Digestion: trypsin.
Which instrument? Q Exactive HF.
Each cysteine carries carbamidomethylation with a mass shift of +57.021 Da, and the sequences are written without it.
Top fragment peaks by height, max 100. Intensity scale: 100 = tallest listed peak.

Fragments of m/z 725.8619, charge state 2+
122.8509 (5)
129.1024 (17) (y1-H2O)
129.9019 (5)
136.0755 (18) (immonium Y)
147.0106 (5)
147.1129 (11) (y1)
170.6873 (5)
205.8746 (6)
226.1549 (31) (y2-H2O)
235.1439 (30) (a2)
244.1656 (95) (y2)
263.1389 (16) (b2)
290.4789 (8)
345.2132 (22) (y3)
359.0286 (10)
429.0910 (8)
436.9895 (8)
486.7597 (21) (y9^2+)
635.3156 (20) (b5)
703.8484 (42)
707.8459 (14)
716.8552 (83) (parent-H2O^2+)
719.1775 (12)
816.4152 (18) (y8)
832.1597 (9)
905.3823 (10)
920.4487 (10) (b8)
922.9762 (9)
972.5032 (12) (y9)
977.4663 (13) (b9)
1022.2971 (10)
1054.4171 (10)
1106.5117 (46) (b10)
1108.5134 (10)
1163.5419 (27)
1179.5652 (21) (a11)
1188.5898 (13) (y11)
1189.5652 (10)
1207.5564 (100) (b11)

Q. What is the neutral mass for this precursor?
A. 1449.709 Da, where the mass equals 2 times (m/z − 1.00728).

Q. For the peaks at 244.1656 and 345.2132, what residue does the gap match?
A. A residue mass of 101.0477, that of threonine (T), matches the observed gap of 101.0476.

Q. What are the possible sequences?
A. YVTDRPSTGETPK
Conf.: almost certain, 99%